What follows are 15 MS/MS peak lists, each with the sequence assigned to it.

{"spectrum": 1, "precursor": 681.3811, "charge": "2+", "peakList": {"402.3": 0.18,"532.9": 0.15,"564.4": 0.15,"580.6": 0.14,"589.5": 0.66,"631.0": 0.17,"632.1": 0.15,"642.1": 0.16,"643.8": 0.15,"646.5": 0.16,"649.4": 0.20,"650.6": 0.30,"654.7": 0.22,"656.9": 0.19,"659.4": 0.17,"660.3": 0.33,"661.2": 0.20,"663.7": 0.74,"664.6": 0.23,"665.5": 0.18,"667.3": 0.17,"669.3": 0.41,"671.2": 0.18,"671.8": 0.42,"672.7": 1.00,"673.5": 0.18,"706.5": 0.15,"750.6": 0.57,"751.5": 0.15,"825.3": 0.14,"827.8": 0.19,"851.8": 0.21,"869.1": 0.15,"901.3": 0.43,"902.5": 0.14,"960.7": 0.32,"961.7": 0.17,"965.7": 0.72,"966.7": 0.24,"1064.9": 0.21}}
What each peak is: 402.3 y4; 750.6 y7 +PHN; 965.7 y9 +NT; 532.9 y10++ +V; 589.5 y11++ +L; 960.7 b9; 672.7 prec-H2O++; 751.5 y7 isotope; 961.7 b9 isotope; 966.7 y9 isotope
First choice: AILVNTPHNPTGK
How sure: near certain
PTMs: none
Formula: C60H100N18O18
Theoretical neutral mass: 1360.7463 Da
Residues the ladder does not order: A1-I2, N5-T6, P7-N9, P10-K13

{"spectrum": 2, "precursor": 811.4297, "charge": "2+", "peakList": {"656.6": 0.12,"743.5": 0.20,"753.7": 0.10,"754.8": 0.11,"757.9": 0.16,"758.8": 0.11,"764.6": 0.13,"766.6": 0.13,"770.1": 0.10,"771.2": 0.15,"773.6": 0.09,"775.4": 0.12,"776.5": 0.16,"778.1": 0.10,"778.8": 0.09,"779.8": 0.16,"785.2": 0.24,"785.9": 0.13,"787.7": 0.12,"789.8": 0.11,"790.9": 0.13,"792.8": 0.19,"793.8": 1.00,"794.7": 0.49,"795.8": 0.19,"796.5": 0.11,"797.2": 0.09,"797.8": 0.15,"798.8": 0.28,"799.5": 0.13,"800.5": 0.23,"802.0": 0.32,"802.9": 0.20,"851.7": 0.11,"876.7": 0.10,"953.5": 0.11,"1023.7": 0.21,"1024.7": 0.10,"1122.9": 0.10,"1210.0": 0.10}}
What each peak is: 764.6 y7; 851.7 y8 +S; 1023.7 y10 +AT; 1122.9 y11 +V; 802.0 prec-H2O++; 1024.7 y10 isotope
First choice: ELGISVATSASLM(+15.99)QAK
How sure: very likely
PTMs: oxidation on M13
Formula: C68H120N18O25S
Theoretical neutral mass: 1620.8393 Da
Residues the ladder does not order: E1-S5, A7-T8, A10-K16

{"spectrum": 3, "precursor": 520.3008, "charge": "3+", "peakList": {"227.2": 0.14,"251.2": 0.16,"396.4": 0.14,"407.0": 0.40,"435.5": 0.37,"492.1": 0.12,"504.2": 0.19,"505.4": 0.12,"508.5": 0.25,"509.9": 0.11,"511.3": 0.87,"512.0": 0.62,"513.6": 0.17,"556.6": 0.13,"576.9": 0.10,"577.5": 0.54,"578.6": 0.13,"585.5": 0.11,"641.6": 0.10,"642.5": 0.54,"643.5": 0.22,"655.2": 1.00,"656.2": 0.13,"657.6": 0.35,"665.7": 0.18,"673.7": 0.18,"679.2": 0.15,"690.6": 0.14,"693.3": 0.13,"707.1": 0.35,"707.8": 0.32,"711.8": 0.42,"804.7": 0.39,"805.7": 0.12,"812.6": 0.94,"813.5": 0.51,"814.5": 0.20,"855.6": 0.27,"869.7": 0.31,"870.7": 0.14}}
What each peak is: 585.5 y5; 642.5 y6 +G; 812.6 y8 +GL; 407.0 y8++; 869.7 y9 +G; 435.5 y9++; 492.1 y10++ +L; 576.9 y12++ +IG; 655.2 y14++ +GV; 711.8 y15++ +L; 577.5 b6; 690.6 b7 +L; 804.7 b9 +GG; 556.6 b12++ +LGH; 657.6 b14++ +MA; 707.1 b15++ +V; 578.6 b6 isotope; 643.5 y6 isotope; 805.7 b9 isotope; 813.5 y8 isotope; 870.7 y9 isotope
First choice: HLGVIGLGGLGHMAVK
How sure: near certain
PTMs: none
Formula: C70H119N21O17S
Theoretical neutral mass: 1557.8814 Da
Residues the ladder does not order: G3-V4, I5-G6, M13-A14

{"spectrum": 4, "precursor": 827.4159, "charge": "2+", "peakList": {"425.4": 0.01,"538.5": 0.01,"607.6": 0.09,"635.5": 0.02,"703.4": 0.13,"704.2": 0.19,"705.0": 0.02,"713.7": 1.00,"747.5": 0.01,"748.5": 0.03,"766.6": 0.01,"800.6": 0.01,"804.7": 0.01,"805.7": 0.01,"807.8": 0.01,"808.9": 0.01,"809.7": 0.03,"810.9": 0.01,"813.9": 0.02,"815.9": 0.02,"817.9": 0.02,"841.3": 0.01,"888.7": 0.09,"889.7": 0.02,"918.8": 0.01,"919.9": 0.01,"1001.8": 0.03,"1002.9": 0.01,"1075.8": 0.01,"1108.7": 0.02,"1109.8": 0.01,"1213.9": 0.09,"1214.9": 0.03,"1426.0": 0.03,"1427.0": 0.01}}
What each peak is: 888.7 y8; 1001.8 y9 +I; 1213.9 y11 +PD; 607.6 y11++; 1426.0 y13 +PD; 713.7 y13++; 538.5 b5; 635.5 b6-H2O; 748.5 b7-H2O; 889.7 y8 isotope; 1002.9 y9 isotope; 1214.9 y11 isotope; 1427.0 y13 isotope
First choice: EVPDPDIGDDEVLIK
How sure: very likely
PTMs: none
Formula: C72H116N16O28
Theoretical neutral mass: 1652.8145 Da
Residues the ladder does not order: E1-V2, P3-D4, G8-K15

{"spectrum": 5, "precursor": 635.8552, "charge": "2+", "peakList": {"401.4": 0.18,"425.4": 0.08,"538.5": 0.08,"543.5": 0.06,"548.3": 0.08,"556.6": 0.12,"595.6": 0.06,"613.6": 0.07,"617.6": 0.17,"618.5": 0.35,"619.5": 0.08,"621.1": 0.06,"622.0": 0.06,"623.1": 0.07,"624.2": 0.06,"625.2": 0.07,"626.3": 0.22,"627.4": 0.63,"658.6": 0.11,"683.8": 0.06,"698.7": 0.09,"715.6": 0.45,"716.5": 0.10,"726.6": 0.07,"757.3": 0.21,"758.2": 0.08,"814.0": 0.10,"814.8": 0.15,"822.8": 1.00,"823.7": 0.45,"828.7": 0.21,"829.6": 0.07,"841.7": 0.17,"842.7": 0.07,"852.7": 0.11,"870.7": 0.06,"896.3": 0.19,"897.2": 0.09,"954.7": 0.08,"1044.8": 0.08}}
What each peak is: 401.4 y3 +PER; 658.6 y6 +GSI; 715.6 y7 +G; 828.7 y8 +I; 556.6 b5; 613.6 b6 +G; 870.7 b9 +GSI; 425.4 b4-H2O; 538.5 b5-H2O; 595.6 b6-H2O; 852.7 b9-H2O; 716.5 y7 isotope; 829.6 y8 isotope
First choice: EVTIIGGSIPER
How sure: very likely
PTMs: none
Formula: C55H95N15O19
Theoretical neutral mass: 1269.6929 Da
Residues the ladder does not order: E1-I4, G7-I9, P10-R12

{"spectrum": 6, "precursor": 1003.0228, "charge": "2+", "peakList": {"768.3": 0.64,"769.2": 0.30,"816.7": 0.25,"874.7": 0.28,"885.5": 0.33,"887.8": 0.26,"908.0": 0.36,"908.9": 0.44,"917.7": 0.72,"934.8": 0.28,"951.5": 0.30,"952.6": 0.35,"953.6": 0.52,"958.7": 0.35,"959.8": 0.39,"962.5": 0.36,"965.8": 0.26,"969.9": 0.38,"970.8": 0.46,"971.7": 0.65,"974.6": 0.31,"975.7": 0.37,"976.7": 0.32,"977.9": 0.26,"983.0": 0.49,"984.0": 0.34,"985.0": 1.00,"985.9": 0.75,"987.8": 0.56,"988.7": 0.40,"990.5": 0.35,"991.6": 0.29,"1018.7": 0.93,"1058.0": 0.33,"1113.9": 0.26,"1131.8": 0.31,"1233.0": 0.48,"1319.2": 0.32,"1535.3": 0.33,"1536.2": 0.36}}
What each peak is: 816.7 y7; 917.7 y8 +T; 1018.7 y9 +T; 1131.8 y10 +L; 1233.0 y11 +T; 874.7 b8; 987.8 b9 +L; 988.7 b9 isotope
First choice: LNTLAM(+15.99)LTLTTNNDAVQR
How sure: very likely
PTMs: oxidation on M6
Formula: C83H145N25O30S
Theoretical neutral mass: 2004.0310 Da
Residues the ladder does not order: L1-L7, N12-R18

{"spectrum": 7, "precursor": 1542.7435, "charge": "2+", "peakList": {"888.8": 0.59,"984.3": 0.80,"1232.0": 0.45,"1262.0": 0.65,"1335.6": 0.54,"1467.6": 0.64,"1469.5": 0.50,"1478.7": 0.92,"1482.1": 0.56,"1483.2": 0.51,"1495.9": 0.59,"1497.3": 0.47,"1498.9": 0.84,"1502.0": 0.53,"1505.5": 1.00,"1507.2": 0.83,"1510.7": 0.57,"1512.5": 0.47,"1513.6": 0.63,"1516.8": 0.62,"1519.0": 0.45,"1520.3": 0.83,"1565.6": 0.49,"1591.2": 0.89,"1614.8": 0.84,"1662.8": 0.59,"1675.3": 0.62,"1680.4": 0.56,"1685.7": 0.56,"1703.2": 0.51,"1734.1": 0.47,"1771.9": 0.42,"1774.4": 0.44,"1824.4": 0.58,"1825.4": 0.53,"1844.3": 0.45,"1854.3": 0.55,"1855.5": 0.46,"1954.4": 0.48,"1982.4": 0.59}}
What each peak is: 888.8 y8; 1262.0 y12; 1495.9 y14 +SF; 1854.3 y18; 1232.0 b11; 1519.0 b14 +SSL; 1855.5 y18 isotope
First choice: KLEEWASSQTASSLASFNSGDGDVEEVLK
How sure: very likely
PTMs: none
Formula: C132H206N34O51
Theoretical neutral mass: 3083.4571 Da
Residues the ladder does not order: K1-A11, S12-L14, S16-F17, N18-D21, G22-K29

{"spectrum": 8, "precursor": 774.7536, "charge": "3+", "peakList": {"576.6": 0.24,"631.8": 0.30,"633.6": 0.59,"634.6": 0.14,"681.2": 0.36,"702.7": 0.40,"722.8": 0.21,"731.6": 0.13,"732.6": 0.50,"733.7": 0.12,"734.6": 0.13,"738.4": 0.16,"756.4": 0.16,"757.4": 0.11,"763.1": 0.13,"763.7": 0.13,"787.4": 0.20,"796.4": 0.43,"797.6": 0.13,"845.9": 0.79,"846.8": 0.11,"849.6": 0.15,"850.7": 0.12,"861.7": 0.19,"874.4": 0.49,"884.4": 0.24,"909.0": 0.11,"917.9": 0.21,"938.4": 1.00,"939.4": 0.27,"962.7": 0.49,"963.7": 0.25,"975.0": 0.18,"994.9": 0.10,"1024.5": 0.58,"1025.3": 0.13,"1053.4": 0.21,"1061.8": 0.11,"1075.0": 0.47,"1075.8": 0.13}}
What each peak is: 576.6 y5; 633.6 y6 +G; 732.6 y7 +V; 861.7 y8 +E; 962.7 y9 +T; 1061.8 y10 +V; 631.8 b12++; 681.2 b13++ +V; 731.6 b14++ +T; 796.4 b15++ +E; 845.9 b16++ +V; 874.4 b17++ +G; 917.9 b18++ +S; 975.0 b19++ +N; 1024.5 b20++ +V; 1075.0 b21++ +T; 722.8 b14-H2O++; 634.6 y6 isotope; 733.7 y7 isotope; 963.7 y9 isotope
First choice: YPIVPGHEIVGVVTEVGSNVTR
How sure: very likely
PTMs: none
Formula: C104H168N28O32
Theoretical neutral mass: 2321.2379 Da
Residues the ladder does not order: Y1-V12

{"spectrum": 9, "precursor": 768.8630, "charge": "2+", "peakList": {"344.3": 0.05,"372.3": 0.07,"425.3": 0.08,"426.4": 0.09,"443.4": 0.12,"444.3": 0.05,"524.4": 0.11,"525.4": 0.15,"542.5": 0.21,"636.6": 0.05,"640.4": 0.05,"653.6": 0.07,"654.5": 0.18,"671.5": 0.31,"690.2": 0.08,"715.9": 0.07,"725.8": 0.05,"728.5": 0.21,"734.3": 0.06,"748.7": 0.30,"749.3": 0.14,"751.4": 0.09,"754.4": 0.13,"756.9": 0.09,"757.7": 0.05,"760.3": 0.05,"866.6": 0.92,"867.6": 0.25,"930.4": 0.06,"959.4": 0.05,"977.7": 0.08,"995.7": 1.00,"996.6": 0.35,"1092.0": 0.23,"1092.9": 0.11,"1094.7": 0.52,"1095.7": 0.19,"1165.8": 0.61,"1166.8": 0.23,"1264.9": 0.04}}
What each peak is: 640.4 y6; 866.6 y8 +PE; 995.7 y9 +E; 1094.7 y10 +V; 1165.8 y11 +A; 1264.9 y12 +V; 690.2 y13++ +N; 725.8 y14++ +A; 372.3 b4; 443.4 b5 +A; 542.5 b6 +V; 671.5 b7 +E; 425.3 b5-H2O; 426.4 b5-NH3; 524.4 b6-H2O; 525.4 b6-NH3; 653.6 b7-H2O; 654.5 b7-NH3; 344.3 a4; 751.4 y7-H2O or b8-NH3; 760.3 prec-H2O++; 444.3 b5 isotope; 867.6 y8 isotope; 996.6 y9 isotope; 1095.7 y10 isotope; 1166.8 y11 isotope
First choice: SANVAVEPEGSFDSK
How sure: near certain
PTMs: none
Formula: C65H101N17O26
Theoretical neutral mass: 1535.7104 Da
Residues the ladder does not order: P8-E9, G10-K15

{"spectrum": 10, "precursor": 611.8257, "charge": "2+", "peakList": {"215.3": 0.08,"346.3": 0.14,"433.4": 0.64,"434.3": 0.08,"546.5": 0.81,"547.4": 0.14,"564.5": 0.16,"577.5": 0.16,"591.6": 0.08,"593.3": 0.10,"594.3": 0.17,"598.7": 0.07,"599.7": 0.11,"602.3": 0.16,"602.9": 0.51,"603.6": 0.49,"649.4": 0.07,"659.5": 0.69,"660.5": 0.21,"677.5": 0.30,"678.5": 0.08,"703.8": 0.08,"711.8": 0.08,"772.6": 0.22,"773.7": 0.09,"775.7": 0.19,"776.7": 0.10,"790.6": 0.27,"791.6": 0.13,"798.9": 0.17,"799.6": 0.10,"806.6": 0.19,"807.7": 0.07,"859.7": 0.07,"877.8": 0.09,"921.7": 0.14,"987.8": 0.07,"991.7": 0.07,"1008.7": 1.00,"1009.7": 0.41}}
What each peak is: 346.3 y3 +NGR; 433.4 y4 +S; 546.5 y5 +I; 659.5 y6 +I; 806.6 y7 +F; 921.7 y8 +D; 1008.7 y9 +S; 564.5 b5; 677.5 b6 +I; 790.6 b7 +I; 877.8 b8 +S; 991.7 b9 +N; 772.6 b7-H2O; 859.7 b8-H2O; 649.4 a6; 602.9 prec-H2O++; 434.3 y4 isotope; 547.4 y5 isotope; 660.5 y6 isotope; 678.5 b6 isotope; 773.7 b7-H2O isotope; 791.6 b7 isotope; 807.7 y7 isotope; 1009.7 y9 isotope
First choice: TLSDFIISNGR
How sure: near certain
PTMs: none
Formula: C53H87N15O18
Theoretical neutral mass: 1221.6354 Da
Residues the ladder does not order: T1-L2, G10-R11

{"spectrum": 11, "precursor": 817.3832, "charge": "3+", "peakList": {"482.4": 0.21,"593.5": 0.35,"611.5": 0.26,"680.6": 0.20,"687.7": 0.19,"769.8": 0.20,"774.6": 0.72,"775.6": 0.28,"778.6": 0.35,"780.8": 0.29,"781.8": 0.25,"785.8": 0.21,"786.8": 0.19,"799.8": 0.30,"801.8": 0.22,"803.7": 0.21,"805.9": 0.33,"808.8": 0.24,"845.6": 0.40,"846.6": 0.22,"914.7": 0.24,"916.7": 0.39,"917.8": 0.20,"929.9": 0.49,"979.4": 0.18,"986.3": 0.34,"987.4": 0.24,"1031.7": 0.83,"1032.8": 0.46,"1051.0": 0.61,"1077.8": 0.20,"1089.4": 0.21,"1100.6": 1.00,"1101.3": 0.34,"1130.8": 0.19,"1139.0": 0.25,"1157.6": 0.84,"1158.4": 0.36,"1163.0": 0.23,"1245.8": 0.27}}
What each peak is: 482.4 y4; 611.5 y5 +E; 774.6 y6 +Y; 845.6 y7 +A; 916.7 y8 +A; 1031.7 y9 +D; 1130.8 y10 +V; 1245.8 y11 +D; 687.7 y12++ +Q; 929.9 y16++; 986.3 y17++ +I; 1051.0 y18++ +E; 593.5 b5; 680.6 b6 +S; 914.7 b8 +FS; 1077.8 b9 +Y; 1089.4 b19++; 1139.0 b20++ +V; 803.7 b14++ or y14-H2O++; 775.6 y6 isotope; 846.6 y7 isotope; 917.8 y8 isotope; 1032.8 y9 isotope
First choice: HNVEISFSYQDVDAAYEHAVR
How sure: near certain
PTMs: none
Formula: C108H156N30O36
Theoretical neutral mass: 2449.1299 Da
Residues the ladder does not order: H1-V3, F7-S8, H18-A19

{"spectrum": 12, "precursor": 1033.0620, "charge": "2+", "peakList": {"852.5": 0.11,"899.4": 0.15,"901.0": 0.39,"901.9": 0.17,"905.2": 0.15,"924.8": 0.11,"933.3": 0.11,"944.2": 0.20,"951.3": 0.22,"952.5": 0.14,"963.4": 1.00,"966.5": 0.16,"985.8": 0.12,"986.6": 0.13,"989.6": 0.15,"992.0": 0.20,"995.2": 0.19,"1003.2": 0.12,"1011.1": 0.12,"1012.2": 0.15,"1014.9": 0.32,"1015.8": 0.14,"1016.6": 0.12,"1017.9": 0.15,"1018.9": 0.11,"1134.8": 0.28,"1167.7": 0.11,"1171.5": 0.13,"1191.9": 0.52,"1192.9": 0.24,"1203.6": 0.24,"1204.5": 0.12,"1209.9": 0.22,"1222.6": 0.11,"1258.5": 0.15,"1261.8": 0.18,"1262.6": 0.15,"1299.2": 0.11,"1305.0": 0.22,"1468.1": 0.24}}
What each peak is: 924.8 y8; 1134.8 y10 +PL; 1191.9 y11 +G; 1305.0 y12 +L; 1468.1 y13 +Y; 933.3 y17++; 1192.9 y11 isotope
First choice: SILNGLYLGPLGVLEFM(+15.99)GR
How sure: very likely
PTMs: oxidation on M17
Formula: C95H153N23O26S
Theoretical neutral mass: 2064.1078 Da
Residues the ladder does not order: S1-I2, L3-L6, P10-L11, G12-R19

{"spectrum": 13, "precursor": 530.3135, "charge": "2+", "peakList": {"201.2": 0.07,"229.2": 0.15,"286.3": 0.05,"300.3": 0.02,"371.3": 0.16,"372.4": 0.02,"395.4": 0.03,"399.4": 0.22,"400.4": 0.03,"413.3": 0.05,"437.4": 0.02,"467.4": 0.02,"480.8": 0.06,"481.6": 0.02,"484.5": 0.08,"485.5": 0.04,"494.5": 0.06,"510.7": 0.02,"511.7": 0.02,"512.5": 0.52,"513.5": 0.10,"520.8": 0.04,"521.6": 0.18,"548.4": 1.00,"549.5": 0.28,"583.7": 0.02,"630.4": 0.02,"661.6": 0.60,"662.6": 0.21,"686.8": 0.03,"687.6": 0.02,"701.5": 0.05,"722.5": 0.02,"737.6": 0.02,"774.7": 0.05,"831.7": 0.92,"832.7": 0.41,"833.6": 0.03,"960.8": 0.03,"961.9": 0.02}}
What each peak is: 548.4 y4; 661.6 y5 +L; 774.7 y6 +L; 831.7 y7 +G; 960.8 y8 +E; 229.2 b2 +VE; 286.3 b3 +G; 399.4 b4 +L; 512.5 b5 +L; 722.5 b7 +PL; 494.5 b5-H2O; 201.2 a2; 371.3 a4; 484.5 a5; 521.6 prec-H2O++; 400.4 b4 isotope; 513.5 b5 isotope; 549.5 y4 isotope; 662.6 y5 isotope; 832.7 y7 isotope; 961.9 y8 isotope
First choice: VEGLLPLYR
How sure: near certain
PTMs: none
Formula: C50H82N12O13
Theoretical neutral mass: 1058.6124 Da
Residues the ladder does not order: P6-L7, Y8-R9

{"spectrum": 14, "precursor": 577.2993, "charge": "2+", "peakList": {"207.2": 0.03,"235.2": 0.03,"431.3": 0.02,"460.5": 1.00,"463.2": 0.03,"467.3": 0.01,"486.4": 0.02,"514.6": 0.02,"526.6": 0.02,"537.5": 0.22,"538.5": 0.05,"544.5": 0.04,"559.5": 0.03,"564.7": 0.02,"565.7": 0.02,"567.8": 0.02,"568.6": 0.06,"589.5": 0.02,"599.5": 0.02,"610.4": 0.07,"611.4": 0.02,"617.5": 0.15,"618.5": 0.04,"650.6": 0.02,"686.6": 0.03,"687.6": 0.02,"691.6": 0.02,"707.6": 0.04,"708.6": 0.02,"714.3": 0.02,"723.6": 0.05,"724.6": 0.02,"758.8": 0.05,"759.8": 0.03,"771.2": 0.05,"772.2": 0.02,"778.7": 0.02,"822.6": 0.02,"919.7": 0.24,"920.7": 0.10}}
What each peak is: 463.2 y4; 610.4 y5 +F; 723.6 y6 +L; 919.7 y8 +PV; 460.5 y8++; 235.2 b2 +SF; 544.5 b5 +PVL; 691.6 b6 +F; 920.7 b8 +DN; 207.2 a2; 568.6 prec-H2O++; 611.4 y5 isotope; 724.6 y6 isotope
First choice: SFPVLFDNSK
How sure: near certain
PTMs: none
Formula: C54H80N12O16
Theoretical neutral mass: 1152.5815 Da
Residues the ladder does not order: S1-F2, P3-V4, D7-N8, S9-K10

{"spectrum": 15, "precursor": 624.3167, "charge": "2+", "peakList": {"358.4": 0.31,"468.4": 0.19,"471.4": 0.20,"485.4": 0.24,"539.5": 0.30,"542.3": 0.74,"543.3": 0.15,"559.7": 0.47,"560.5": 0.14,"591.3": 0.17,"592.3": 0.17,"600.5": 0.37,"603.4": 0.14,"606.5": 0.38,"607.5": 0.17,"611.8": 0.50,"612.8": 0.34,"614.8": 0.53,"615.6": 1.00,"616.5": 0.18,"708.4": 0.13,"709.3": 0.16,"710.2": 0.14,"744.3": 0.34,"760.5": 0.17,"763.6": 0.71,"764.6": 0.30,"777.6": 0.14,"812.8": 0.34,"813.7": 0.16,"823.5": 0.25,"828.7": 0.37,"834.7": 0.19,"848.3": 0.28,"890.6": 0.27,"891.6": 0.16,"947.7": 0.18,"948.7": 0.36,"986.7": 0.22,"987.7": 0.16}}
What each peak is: 358.4 y4; 471.4 y5 +L; 600.5 y6 +E; 763.6 y7 +Y; 834.7 y8 +A; 948.7 y9 +N; 539.5 y10++ +E; 485.4 b5; 777.6 b7 +YE; 890.6 b8 +L; 947.7 b9 +G; 468.4 b5-NH3; 760.5 b7-NH3; 615.6 prec-H2O++; 764.6 y7 isotope; 891.6 b8 isotope
First choice: GLENAYELGPGK
How sure: near certain
PTMs: none
Formula: C55H86N14O19
Theoretical neutral mass: 1246.6194 Da
Residues the ladder does not order: G1-L2, P10-K12

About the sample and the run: This one is from Selaginella moellendorffii. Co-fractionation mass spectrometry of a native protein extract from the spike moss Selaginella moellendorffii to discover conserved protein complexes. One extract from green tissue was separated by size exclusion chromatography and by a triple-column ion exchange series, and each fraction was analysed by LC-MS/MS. Digested with trypsin. The instrument was Orbitrap Fusion Lumos. The fragment scans are low resolution (about ±0.5 m/z).